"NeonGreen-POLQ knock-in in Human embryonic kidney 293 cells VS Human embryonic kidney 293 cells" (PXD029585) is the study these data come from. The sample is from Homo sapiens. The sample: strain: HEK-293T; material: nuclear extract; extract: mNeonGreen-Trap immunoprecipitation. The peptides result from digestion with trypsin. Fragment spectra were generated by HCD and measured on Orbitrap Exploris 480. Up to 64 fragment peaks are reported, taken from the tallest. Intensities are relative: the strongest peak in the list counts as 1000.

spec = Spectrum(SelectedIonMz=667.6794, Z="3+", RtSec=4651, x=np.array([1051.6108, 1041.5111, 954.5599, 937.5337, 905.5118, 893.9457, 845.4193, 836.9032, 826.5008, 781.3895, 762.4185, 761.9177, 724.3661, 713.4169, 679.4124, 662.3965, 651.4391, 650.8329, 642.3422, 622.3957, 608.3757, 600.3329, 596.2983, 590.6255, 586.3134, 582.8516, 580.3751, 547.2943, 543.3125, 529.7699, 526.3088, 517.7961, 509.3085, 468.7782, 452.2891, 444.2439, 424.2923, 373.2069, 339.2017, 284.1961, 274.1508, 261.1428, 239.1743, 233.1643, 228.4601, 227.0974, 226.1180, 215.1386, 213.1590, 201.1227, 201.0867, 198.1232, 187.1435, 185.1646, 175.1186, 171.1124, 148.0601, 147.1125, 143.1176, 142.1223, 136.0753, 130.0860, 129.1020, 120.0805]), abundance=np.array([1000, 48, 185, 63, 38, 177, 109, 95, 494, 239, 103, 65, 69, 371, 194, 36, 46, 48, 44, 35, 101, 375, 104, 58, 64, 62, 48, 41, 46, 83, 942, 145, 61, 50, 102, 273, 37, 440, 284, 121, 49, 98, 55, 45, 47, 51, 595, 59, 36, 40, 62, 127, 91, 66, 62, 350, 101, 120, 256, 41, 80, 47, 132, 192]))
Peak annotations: y1+ (175.12), y4+ (547.29), y4++ (274.15), y8++ (529.77), y9++ (586.31), y10++ (650.83), y11++ (724.37), y12++ (781.39), y13++ (845.42), y14++ (893.95), y14+++ (596.30), b2+ (215.14), y8-NH3+ (1041.51), y13-NH3++ (836.90), a2+ (187.14), a3+ (284.20), F immonium (120.08)
Call: LTPQNFELPWLDERSR - 99%
Mods: none
Matched intensity: 17%
Bond coverage: 9 of 15
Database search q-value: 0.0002
Source protein: Male-specific lethal 1 homolog (MSL1, Q68DK7)
Residues: 582-597
Neutral mass: 2000.016 Da
Order not shown by the fragments: L1-T2, P9-D12, E13-S15
Likely co-fragmented peptide: GLIPQLIGVAPEK, 2+, precursor 667.91. Ions: y1+ (147.11), b2+ (171.11), y3+ (373.21), y4+ (444.24), b5+ (509.31), y5+ (543.31), y6+ (600.33), b6+ (622.40), y7+ (713.42), y8+ (826.50), y9+ (954.56), y10+ (1051.61)